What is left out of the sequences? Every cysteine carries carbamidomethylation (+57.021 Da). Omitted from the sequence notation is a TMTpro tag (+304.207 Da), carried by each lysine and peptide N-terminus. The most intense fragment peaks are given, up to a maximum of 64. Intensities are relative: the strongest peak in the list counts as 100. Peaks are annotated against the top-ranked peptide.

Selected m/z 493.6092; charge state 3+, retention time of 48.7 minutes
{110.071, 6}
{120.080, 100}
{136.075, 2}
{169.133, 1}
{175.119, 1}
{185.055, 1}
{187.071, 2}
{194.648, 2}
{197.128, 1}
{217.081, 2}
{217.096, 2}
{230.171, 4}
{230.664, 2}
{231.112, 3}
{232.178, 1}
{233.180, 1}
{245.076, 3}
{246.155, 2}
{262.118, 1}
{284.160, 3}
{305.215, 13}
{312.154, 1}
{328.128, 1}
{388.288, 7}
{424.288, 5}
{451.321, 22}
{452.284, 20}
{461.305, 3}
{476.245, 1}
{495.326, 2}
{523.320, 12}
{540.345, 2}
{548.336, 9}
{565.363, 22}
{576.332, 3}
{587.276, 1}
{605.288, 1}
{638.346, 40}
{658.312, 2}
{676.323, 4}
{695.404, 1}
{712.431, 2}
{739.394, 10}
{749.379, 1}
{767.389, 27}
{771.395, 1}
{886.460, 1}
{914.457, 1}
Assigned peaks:
451.32  y1 +K
565.36  y2 +N
712.43  y3 +F
452.28  b1 +F
523.32  b2 +A
638.35  b3 +D
767.39  b4 +E
914.46  b5 +F
548.34  y2-NH3
695.40  y3-NH3
749.38  b4-H2O
424.29  a1
495.33  a2
739.39  a4
886.46  a5
187.07  int AD
217.08  int DE-CO
245.08  int DE
262.12  int FN
120.08  imm(F)
305.22  intact tag
Top candidate: FADEFNK
Assignment confidence: 0.98
Runners-up: none in contention
Chemical formula: C56[13C]14H105N11[15N]4O19
Monoisotopic mass: 1477.8062 Da
Error: -0.3 ppm
Bond coverage: 6 of 6

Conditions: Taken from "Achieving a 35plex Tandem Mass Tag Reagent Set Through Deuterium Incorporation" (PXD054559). Sample source (organism): Homo sapiens. Sample details: material: cells. Enzyme used for proteolysis: trypsin. Fragmentation: HCD.